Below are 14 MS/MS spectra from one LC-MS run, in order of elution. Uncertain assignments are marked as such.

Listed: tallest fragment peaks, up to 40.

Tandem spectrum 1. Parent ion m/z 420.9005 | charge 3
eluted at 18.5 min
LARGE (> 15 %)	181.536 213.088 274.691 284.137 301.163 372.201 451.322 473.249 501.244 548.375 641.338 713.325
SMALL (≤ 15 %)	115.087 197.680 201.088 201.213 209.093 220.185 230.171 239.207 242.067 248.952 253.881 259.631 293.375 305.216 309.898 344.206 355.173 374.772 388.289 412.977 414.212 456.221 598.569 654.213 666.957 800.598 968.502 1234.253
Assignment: SGRAEPDPK(+304.21) [0.99]
Modifications: a TMTpro tag on K9; Intensity explained: 74%; Bonds covered: 5 of 8; Protein's organism: Mus musculus; Stretches of unproven order: S1-R3, P6-D7
Marked peaks: 451.322 y1 | 501.244 b5 | 473.249 a5 | 213.088 int. PD | 548.375 y2 | 274.691 y2^2 | 713.325 b7 | 301.163 b3 | 284.137 b3-NH3 | 372.201 b4 | 344.206 a4 | 355.173 b4-NH3 | 414.212 int. GRAE | 305.216 intact tag | 201.088 int. AE

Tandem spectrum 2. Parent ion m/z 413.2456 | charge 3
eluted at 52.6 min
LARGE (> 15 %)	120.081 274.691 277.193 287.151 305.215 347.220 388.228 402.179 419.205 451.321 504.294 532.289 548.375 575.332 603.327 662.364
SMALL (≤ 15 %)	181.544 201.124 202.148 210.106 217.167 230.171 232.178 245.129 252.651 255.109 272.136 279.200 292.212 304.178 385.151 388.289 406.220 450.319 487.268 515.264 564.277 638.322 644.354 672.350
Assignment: FRDIASPK(+304.21) [0.99]
Modifications: a TMTpro tag on K8; Intensity explained: 64%; Bonds covered: 6 of 7; Protein's organism: Mus musculus; Stretches of unproven order: F1-R2
Marked peaks: 451.321 y1 | 419.205 b3 | 575.332 a5 | 274.691 y2^2 | 287.151 b2-NH3 | 548.375 y2 | 532.289 b4 | 504.294 a4 | 120.081 imm F | 305.215 intact tag | 402.179 b3-NH3 | 603.327 b5 | 304.178 b2 | 210.106 b3^2 | 672.350 b6-H2O | 272.136 int. RD | 515.264 b4-NH3

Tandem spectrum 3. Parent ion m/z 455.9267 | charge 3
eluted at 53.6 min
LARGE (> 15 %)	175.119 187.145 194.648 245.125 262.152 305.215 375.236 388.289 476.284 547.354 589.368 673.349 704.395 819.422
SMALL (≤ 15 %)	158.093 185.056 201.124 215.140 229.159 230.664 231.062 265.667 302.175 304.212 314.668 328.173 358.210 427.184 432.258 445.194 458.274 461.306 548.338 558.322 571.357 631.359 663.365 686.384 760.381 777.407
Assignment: NK(+304.21)DDLTLSR [0.99]
Modifications: a TMTpro tag on K2; Intensity explained: 77%; Bonds covered: 7 of 8; Protein's organism: Mus musculus; Stretches of unproven order: N1-K2
Marked peaks: 305.215 intact tag | 476.284 y4 | 589.368 y5 | 175.119 y1 | 375.236 y3 | 245.125 y2-NH3 | 819.422 y7 | 704.395 y6 | 262.152 y2 | 187.145 int. LT-CO | 547.354 b2 | 158.093 y1-NH3 | 358.210 y3-NH3 | 663.365 int. K(+304.21)DD | 201.124 int. LS | 215.140 int. LT | 777.407 b4 | 571.357 y5-H2O | 231.062 int. DD | 265.667 b2-NH3^2 | 302.175 int. TLS | 458.274 y4-H2O | 760.381 b4-NH3 | 548.338 int. K(+304.21)D | 686.384 y6-H2O | 445.194 int. DDLT

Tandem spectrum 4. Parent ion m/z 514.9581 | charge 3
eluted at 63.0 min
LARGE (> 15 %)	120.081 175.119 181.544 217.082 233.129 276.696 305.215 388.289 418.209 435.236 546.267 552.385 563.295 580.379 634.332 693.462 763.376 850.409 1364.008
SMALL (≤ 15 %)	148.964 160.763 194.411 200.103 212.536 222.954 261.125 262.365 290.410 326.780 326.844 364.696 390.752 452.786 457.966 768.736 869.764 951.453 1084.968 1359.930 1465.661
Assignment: K(+304.21)FISEAQPYR [0.95]
Modifications: a TMTpro tag on K1; Intensity explained: 60%; Bonds covered: 7 of 9; Protein's organism: Mus musculus; Stretches of unproven order: K1-F2, P8-Y9
Marked peaks: 580.379 b2 | 850.409 y7 | 305.215 intact tag | 435.236 y3 | 418.209 y3-NH3 | 634.332 y5 | 552.385 a2 | 120.081 imm F | 175.119 y1 | 763.376 y6 | 546.267 y4-NH3 | 563.295 y4 | 233.129 int. PY-CO | 217.082 int. SE | 693.462 b3 | 200.103 int. AQ | 390.752 b4^2 | 261.125 int. PY

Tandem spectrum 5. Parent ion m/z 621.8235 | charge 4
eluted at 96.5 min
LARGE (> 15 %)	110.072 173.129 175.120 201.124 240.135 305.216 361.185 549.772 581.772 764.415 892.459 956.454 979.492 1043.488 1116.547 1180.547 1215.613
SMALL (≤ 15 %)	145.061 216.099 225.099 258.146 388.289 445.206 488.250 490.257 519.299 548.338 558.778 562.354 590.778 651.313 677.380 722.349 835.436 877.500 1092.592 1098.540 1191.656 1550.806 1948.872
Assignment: ISGASEK(+304.21)DIVHSGLAYTM(+15.99)ER [0.90]
Modifications: a TMTpro tag on K7 and oxidation on M18; Intensity explained: 79%; Bonds covered: 7 of 19; Protein's organism: Mus musculus; Stretches of unproven order: I1-S2, A4-D8, I9-V10, G13-E19
Marked peaks: 979.492 y9-CH4SO | 1116.547 y10-CH4SO | 110.072 imm H | 892.459 y8-CH4SO | 173.129 a2 | 305.216 intact tag | 764.415 int. SEK(+304.21)D | 1215.613 y11-CH4SO | 201.124 b2 | 175.120 y1 | 240.135 b3-H2O | 1043.488 y9 | 956.454 y8 | 1180.547 y10 | 581.772 y10-H2O^2 | 651.313 y5-CH4SO | 722.349 y6-CH4SO | 216.099 int. SGA | 1092.592 b8 | 258.146 b3 | 835.436 y7-CH4SO | 590.778 y10^2 | 677.380 int. EK(+304.21)D | 488.250 y4-CH4SO | 558.778 y10-CH4SO^2

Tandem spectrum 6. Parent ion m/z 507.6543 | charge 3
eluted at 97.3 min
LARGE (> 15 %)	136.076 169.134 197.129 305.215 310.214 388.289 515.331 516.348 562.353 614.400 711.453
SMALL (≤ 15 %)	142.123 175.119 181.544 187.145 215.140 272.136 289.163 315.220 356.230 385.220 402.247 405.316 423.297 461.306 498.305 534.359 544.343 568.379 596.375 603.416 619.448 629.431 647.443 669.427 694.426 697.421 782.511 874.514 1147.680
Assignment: ITK(+304.21)YPVLINR [0.99]
Modifications: a TMTpro tag on K3; Intensity explained: 78%; Bonds covered: 8 of 9; Protein's organism: Mus musculus; Stretches of unproven order: I1-T2
Marked peaks: 711.453 y6 | 136.076 imm Y | 197.129 b2-H2O | 305.215 intact tag | 515.331 y4 | 614.400 y5 | 310.214 int. PVL | 516.348 int. TK(+304.21)-H2O | 647.443 b3 | 534.359 int. TK(+304.21) | 175.119 y1 | 272.136 y2-NH3 | 568.379 int. K(+304.21)Y-CO | 187.145 a2 | 402.247 y3 | 694.426 y6-NH3 | 874.514 y7 | 356.230 y6^2 | 215.140 b2 | 289.163 y2 | 596.375 int. K(+304.21)Y | 619.448 a3 | 697.421 int. TK(+304.21)Y | 629.431 b3-H2O | 385.220 y3-NH3 | 498.305 y4-NH3 | 315.220 b3-H2O^2 | 423.297 int. PVLI

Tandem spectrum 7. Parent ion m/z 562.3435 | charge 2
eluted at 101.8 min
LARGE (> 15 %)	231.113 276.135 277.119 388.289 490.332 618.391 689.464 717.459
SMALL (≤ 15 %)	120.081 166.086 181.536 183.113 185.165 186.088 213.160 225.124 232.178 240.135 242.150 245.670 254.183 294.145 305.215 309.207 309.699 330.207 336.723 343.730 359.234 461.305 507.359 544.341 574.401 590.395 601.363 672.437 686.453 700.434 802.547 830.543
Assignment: K(+304.21)GQVIQF [0.70] / anything else [0.30]
Marked peaks: 618.391 b3 | 717.459 b4 | 276.135 y2-H2O | 490.332 b2 | 277.119 y2-NH3 | 689.464 a4 | 305.215 intact tag | 242.150 int. IQ | 186.088 int. GQ | 166.086 y1 | 590.395 a3 | 830.543 b5 | 294.145 y2 | 185.165 int. VI-CO | 601.363 b3-NH3 | 120.081 imm F | 802.547 a5 | 700.434 b4-NH3 | 359.234 b4^2 | 213.160 int. VI

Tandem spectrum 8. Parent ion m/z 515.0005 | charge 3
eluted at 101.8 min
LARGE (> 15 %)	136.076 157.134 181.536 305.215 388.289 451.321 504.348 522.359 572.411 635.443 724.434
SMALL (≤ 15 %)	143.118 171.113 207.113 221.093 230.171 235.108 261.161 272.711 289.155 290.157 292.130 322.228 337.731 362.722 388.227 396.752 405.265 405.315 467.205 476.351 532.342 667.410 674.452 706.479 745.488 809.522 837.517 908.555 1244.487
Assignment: K(+304.21)AYGLALAK(+304.21) [0.95]
Modifications: a TMTpro tag on K1 and a TMTpro tag on K9; Intensity explained: 69%; Bonds covered: 7 of 8; Protein's organism: Mus musculus; Stretches of unproven order: K1-A2
Marked peaks: 522.359 y2 | 136.076 imm Y | 451.321 y1 | 724.434 b4 | 504.348 b2 | 305.215 intact tag | 635.443 y3 | 207.113 int. AY-CO | 292.130 int. AYG | 405.315 a1 | 143.118 int. GL-CO | 667.410 b3 | 221.093 int. YG | 171.113 int. GL | 809.522 a5 | 235.108 int. AY | 908.555 b6 | 706.479 y4 | 837.517 b5 | 362.722 b4^2 | 476.351 a2

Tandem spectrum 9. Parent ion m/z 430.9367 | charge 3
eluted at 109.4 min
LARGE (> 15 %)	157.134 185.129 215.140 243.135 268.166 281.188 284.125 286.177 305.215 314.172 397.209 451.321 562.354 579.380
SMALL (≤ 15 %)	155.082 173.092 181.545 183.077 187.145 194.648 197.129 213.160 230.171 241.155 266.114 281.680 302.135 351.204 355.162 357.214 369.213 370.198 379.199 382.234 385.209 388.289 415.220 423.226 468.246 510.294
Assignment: LEATLALQK(+304.21) [0.99]
Modifications: a TMTpro tag on K9; Intensity explained: 70%; Bonds covered: 5 of 8; Protein's organism: Mus musculus; Stretches of unproven order: L1-E2, L5-L7
Marked peaks: 451.321 y1 | 215.140 a2 | 243.135 b2 | 397.209 b4-H2O | 305.215 intact tag | 562.354 y2-NH3 | 579.380 y2 | 284.125 int. EAT-H2O | 314.172 b3 | 185.129 int. LA | 157.134 int. LA-CO | 286.177 a3 | 173.092 int. AT | 302.135 int. EAT | 415.220 b4 | 357.214 int. ATLA | 510.294 b5-H2O | 155.082 int. AT-H2O | 281.680 y2-NH3^2

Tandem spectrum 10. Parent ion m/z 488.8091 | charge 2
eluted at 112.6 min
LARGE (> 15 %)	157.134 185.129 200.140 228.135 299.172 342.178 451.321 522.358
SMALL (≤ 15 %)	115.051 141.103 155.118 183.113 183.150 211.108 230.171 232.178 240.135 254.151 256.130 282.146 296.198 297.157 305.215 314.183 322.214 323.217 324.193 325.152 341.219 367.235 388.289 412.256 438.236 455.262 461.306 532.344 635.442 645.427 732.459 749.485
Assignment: GGILANK(+304.21) [0.90]
Modifications: a TMTpro tag on K7; Intensity explained: 56%; Bonds covered: 5 of 6; Protein's organism: Mus musculus; Stretches of unproven order: none
Marked peaks: 228.135 b3 | 451.321 y1 | 200.140 a3 | 299.172 int. LAN | 157.134 int. LA-CO | 185.129 int. LA | 115.051 b2 | 749.485 y4 | 305.215 intact tag | 732.459 y4-NH3 | 341.219 b4 | 412.256 b5

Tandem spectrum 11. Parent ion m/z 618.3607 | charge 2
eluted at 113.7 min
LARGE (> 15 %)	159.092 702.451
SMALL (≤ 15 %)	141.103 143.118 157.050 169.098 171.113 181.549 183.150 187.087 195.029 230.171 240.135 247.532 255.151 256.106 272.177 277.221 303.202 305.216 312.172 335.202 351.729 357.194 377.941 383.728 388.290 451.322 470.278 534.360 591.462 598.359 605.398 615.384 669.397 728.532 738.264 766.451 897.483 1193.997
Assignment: AVWLPAM(+15.99)K(+304.21) [0.99]
Modifications: oxidation on M7 and a TMTpro tag on K8; Intensity explained: 81%; Bonds covered: 6 of 7; Protein's organism: Mus musculus; Stretches of unproven order: A1-V2
Marked peaks: 159.092 imm W | 702.451 y4-CH4SO | 357.194 b3 | 766.451 y4 | 451.322 y1 | 534.360 y2-CH4SO | 605.398 y3-CH4SO | 383.728 y4^2 | 143.118 a2 | 598.359 y2 | 171.113 b2 | 141.103 int. PA-CO | 351.729 y4-CH4SO^2 | 169.098 int. PA | 669.397 y3 | 305.216 intact tag | 470.278 b4

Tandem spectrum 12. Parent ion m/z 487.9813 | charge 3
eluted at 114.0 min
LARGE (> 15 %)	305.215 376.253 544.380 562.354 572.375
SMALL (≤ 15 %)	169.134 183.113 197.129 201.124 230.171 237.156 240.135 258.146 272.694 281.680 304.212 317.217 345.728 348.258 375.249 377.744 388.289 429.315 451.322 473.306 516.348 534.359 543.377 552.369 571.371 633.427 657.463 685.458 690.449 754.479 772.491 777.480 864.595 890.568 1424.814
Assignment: (+304.21)-APVISGVT(-18.01)K(+304.21) [0.90]
Modifications: a TMTpro tag on the N-terminus, dehydration on T8 and a TMTpro tag on K9; Intensity explained: 84%; Bonds covered: 8 of 8; Protein's organism: Mus musculus; Stretches of unproven order: none
Marked peaks: 376.253 b1 | 572.375 b3 | 544.380 a3 | 305.215 intact tag | 777.480 y5 | 473.306 b2 | 348.258 a1 | 690.449 y4 | 345.728 y4^2 | 317.217 y3^2 | 685.458 b4 | 633.427 y3 | 451.322 y1 | 534.359 y2 | 183.113 int. VT(-18.01) | 516.348 y2-H2O | 240.135 int. GVT(-18.01) | 201.124 int. IS | 890.568 y6 | 197.129 int. PV | 169.134 int. PV-CO | 754.479 b5-H2O | 772.491 b5 | 258.146 int. ISG | 657.463 a4

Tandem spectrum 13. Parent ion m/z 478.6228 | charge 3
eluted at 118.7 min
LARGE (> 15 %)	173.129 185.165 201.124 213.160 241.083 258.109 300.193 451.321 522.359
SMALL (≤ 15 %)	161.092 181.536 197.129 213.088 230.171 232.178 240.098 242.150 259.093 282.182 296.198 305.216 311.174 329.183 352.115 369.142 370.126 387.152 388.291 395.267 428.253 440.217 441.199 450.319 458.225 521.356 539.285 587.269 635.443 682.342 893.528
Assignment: VLSLQEEIAK(+304.21) [0.99]
Modifications: a TMTpro tag on K10; Intensity explained: 82%; Bonds covered: 6 of 9; Protein's organism: Mus musculus; Stretches of unproven order: V1-L2, L4-Q5
Marked peaks: 522.359 y2 | 451.321 y1 | 185.165 a2 | 173.129 int. LS-CO | 241.083 int. EE-H2O | 201.124 int. LS | 213.160 b2 | 258.109 int. QE | 300.193 b3 | 282.182 b3-H2O | 635.443 y3 | 259.093 int. EE | 242.150 int. LQ | 329.183 int. SLQ | 305.216 intact tag | 387.152 int. QEE | 369.142 int. QEE-H2O | 458.225 int. SLQE | 240.098 int. QE-H2O | 893.528 y5 | 395.267 b4-H2O | 311.174 int. SLQ-H2O

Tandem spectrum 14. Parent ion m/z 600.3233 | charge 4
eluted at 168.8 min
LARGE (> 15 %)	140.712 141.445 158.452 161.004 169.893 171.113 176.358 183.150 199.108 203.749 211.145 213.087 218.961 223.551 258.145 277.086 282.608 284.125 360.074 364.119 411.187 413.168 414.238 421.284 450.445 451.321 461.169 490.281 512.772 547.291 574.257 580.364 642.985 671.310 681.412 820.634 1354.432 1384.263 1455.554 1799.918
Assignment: M(+15.99)ESPIPILPLPTPDAETEK(+304.21) [0.99]
Modifications: oxidation on M1 and a TMTpro tag on K19; Intensity explained: 53%; Bonds covered: 9 of 18; Stretches of unproven order: M1-E2, I7-T12, P13-E16
Marked peaks: 451.321 y1 | 574.257 b5 | 580.364 y2 | 213.087 b2-CH4SO | 277.086 b2 | 364.119 b3 | 284.125 int. PDA | 413.168 int. PDAE | 681.412 y3 | 547.291 y7^2 | 411.187 int. PTPD | 421.284 int. PIPI | 461.169 b4 | 671.310 b6

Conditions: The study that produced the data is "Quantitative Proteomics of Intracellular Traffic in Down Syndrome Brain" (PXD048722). The sample analysed here came from Mus musculus. Cortex synaptic (Triton-insoluble) fraction; urea/thiourea extraction, barocycler trypsin digestion, TMTpro 16plex labelling, high-pH reversed-phase fractionation with concatenation; nanoLC C18 on Orbitrap Eclipse with FAIMS (CV -45/-60/-75), HCD MS2. Cleaved with trypsin.